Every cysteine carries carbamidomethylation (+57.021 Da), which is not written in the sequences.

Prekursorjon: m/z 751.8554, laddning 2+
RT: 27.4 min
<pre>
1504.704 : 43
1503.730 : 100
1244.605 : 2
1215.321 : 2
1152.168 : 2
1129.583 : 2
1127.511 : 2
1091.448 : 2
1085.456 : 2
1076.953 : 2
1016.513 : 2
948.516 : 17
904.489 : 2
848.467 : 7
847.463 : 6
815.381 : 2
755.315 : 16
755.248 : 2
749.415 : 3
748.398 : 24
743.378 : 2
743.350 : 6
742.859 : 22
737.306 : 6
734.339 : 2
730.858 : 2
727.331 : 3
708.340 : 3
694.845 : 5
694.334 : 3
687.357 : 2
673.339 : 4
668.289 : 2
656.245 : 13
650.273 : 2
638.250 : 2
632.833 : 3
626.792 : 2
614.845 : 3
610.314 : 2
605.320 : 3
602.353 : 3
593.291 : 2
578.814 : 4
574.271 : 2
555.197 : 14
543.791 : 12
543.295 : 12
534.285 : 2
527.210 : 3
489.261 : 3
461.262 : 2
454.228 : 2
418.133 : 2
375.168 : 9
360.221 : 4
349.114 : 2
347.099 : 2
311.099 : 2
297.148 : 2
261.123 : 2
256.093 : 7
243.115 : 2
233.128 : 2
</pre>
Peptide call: DCAAHTVPYIEAR (confidence 0.99)
Modified residues: only the fixed ones
Molecular formula: C64H99N19O21S
Monoisotopic mass: 1501.6984 Da
Error: -1.4 ppm
Matched intensity: 38%
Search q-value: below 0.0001
From protein: ABC transporter-associated protein SufB (sufB, A0A0H3C9H3)
Residues: 407-419
Matched peaks:
748.398: y6+
847.463: y7+
948.516: y8+
543.295: y9++
578.814: y10++
694.334: y12++
347.099: b3+
418.133: b4+
555.197: b5+
656.245: b6+
755.315: b7+
534.285: y9-H2O++
605.320: y11-H2O++
737.306: b7-H2O+
742.859: p-H2O++
743.350: p-NH3++
543.791: y9++ iso1
Probable co-eluting peptide: MKDLNANDLEAAAK (2+, m/z 752.38): y4+ 360.221, b3+ 375.168, y6+ 602.353, y11+ 1129.583, y12+ 1244.605

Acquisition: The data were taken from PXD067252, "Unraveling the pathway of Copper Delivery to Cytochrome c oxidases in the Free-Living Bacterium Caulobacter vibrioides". Material from Caulobacter vibrioides NA1000 was analysed. Enzyme used for proteolysis: trypsin. Spectra were acquired on timsTOF Pro.